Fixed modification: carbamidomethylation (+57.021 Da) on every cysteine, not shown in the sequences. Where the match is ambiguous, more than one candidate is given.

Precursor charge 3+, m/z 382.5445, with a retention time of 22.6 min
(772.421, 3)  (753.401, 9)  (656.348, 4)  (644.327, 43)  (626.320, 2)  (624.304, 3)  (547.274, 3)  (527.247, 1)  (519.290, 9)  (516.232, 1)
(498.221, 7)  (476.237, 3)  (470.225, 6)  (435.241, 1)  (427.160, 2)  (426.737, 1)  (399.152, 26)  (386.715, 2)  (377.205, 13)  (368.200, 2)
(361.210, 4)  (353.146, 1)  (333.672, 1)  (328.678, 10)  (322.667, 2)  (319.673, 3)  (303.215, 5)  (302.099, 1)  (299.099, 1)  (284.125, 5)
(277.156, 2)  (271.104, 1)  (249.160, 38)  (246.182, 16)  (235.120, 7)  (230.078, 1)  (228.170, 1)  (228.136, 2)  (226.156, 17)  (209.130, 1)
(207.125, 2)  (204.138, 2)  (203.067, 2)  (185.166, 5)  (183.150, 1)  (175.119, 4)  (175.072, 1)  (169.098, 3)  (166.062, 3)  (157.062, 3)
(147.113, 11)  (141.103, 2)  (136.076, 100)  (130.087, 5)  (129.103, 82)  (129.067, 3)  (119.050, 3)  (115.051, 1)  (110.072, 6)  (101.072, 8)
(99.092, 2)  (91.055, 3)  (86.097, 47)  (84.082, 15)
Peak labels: 84.082 is immonium K-NH3 | 86.097 is immonium L/I | 129.103 is y_1-H2O | 130.087 is y_1-NH3 | 136.076 is immonium Y | 141.103 is int PA-CO | 147.113 is y_1 | 169.098 is int PA | 226.156 is int PK | 228.170 is y_2-H2O | 246.182 is y_2 | 249.160 is a_2 | 277.156 is b_2 | 284.125 is int PAD | 302.099 is int ADD | 322.667 is y_6++ | 361.210 is y_3 | 386.715 is y_7++ | 399.152 is int PADD | 435.241 is y_8++ | 476.237 is y_4 | 498.221 is int PADDV | 547.274 is y_5 | 624.304 is int PKPADD | 626.320 is y_6-H2O | 644.327 is y_6 | 772.421 is y_7
Assignment: YLPKPADDVK [99%]
Modifications: none
Chemical formula: C53H84N12O16
Monoisotopic mass: 1144.6128 Da
Error: -1.0 ppm
Explained intensity: 77%
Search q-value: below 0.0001
Protein match: NADH-cytochrome b5 reductase (FUG_LOCUS245042, A0A2H3FXS3)
Position in protein: 267-276
Measured neutral mass: 1144.612 Da
Residues the ladder does not order: Y1-L2

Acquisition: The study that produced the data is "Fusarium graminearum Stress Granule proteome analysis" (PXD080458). Organism: Fusarium graminearum. Proteins were proteolysed with trypsin. The spectra were recorded on Q Exactive.